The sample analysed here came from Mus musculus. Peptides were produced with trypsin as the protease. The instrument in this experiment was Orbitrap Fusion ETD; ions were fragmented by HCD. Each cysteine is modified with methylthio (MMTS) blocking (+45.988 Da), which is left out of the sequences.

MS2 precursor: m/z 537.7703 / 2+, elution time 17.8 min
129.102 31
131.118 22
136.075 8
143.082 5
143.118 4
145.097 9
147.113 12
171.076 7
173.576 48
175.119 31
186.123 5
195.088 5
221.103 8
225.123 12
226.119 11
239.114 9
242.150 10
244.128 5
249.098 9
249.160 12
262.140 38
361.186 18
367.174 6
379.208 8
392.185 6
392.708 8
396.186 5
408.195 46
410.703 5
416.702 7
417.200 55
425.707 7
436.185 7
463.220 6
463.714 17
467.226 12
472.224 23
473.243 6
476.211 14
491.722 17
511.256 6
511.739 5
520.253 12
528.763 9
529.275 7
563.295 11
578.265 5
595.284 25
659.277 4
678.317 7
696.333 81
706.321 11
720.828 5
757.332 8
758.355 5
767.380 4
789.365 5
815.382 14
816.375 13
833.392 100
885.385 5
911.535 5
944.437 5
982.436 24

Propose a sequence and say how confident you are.
1. LQHTQYER [99%]

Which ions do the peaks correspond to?
175.119 [y1+] | 467.226 [y3+] | 595.284 [y4+] | 696.333 [y5+] | 833.392 [y6+] | 417.200 [y6++] | 242.150 [b2+] | 379.208 [b3+] | 678.317 [y5-H2O+] | 815.382 [y6-H2O+] | 408.195 [y6-H2O++] | 472.224 [y7-H2O++] | 225.123 [b2-NH3+] | 528.763 [precursor-H2O++] | 221.103 [int. HT-H2O] | 239.114 [int. HT] | 367.174 [int. QHT] | 136.075 [immonium Y]